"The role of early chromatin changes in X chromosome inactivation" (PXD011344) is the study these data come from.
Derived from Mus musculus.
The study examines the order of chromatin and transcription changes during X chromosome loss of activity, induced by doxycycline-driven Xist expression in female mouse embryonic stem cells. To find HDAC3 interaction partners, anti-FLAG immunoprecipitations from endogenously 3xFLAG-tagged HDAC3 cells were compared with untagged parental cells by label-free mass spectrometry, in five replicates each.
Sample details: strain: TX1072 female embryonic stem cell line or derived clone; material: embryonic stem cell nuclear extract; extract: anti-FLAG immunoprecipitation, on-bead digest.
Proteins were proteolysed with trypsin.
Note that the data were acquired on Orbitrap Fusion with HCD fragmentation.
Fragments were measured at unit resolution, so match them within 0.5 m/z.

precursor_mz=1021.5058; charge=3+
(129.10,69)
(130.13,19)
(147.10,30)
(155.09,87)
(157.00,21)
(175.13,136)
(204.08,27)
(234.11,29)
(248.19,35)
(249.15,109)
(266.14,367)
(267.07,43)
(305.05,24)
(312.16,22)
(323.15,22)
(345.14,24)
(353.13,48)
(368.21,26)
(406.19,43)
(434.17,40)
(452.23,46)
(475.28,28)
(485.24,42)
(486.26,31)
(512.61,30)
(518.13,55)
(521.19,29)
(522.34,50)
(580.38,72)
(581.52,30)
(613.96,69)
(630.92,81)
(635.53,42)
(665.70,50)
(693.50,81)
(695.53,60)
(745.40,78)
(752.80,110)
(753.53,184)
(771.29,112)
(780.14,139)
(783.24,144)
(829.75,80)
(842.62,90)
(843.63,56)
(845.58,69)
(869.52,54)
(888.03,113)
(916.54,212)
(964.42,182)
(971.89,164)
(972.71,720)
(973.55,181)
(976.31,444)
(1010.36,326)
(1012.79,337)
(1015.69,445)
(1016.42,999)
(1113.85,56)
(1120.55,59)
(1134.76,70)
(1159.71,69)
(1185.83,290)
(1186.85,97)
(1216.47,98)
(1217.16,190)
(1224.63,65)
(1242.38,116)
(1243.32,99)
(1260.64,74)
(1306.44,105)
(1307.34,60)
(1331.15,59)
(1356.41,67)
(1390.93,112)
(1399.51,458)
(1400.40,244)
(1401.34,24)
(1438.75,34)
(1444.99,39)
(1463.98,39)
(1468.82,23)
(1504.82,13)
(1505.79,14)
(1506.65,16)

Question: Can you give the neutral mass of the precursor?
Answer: Neutral mass = 3 × (m/z − 1.00728) = 3061.496 Da.

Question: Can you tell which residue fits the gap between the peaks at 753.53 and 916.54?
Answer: The gap comes to 163.01. The residue that fits is tyrosine (Y), residue mass 163.06.

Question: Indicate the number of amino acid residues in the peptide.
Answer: 27 amino acid residues.

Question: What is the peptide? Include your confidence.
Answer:
1) HQSVQLPREGQEDQGLTKDYGSSPLHR (confidence 99%)

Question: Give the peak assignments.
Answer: 175.13: y1, 312.16: y2, 522.34: y4, 753.53: y7, 916.54: y8, 1159.71: y10, 780.14: y14(2+), 1185.83: y21(2+), 1242.38: y22(2+), 1306.44: y23(2+), 1399.51: y25(2+), 976.31: y26(3+), 266.14: b2, 353.13: b3, 452.23: b4, 693.50: b6, 695.53: b12(2+), 1504.82: b13, 845.58: b15(2+), 1016.42: b18(2+), 1444.99: b26(2+), 248.19: b2-H2O, 249.15: b2-NH3, 434.17: b4-H2O, 630.92: b11(2+) or y11(2+), 1015.69: p-H2O(3+), 1505.79: b13 13C

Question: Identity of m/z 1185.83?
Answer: That's y21(2+) at m/z 1185.83, in other words the last 21 residues (PREGQEDQGLTKDYGSSPLHR), charge 2+.

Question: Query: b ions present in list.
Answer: b2, b3, b4, b6, b12, b13, b15, b18 and b26.